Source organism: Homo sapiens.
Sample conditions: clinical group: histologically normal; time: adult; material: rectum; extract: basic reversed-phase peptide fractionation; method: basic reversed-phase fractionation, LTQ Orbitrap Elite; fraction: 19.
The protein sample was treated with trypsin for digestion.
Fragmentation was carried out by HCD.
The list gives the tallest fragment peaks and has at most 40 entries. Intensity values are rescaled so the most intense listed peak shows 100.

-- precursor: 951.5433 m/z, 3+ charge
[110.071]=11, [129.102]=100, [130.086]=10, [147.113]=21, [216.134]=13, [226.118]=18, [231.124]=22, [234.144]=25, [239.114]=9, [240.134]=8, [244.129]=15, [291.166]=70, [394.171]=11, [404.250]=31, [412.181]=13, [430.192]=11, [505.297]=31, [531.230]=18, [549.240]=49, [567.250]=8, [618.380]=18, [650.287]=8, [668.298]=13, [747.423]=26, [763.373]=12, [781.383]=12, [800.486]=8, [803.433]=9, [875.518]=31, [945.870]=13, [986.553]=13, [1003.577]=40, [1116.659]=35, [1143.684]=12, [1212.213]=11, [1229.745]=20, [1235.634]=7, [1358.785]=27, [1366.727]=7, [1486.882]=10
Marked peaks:
110.071 H immonium
129.102 y1-18
130.086 y1-17
147.113 y1
216.134 y2-18
234.144 y2
239.114 HT internal
244.129 DK internal
291.166 y3
404.250 y4
412.181 b4-18
430.192 b4
505.297 y5
549.240 b5-18
567.250 b5
618.380 y6
650.287 b6-18
668.298 b6
747.423 y7
763.373 b7-18
781.383 b7
800.486 y14(2+)
803.433 b14-18(2+)
875.518 y8
945.870 parent-17(3+)
986.553 y9-17
1003.577 y9
1116.659 y10
1143.684 y20(2+)
1212.213 y21(2+)
1229.745 y11
1235.634 b11-18
1358.785 y12
1366.727 b12
1486.882 y13
Suggested sequence: EGDKHTLSKKELKELIQKELTIGSK
Match probability: 0.99
Formula: C125H218N34O41; Calculated monoisotopic mass: 2851.6019 Da; Intensity explained: 91%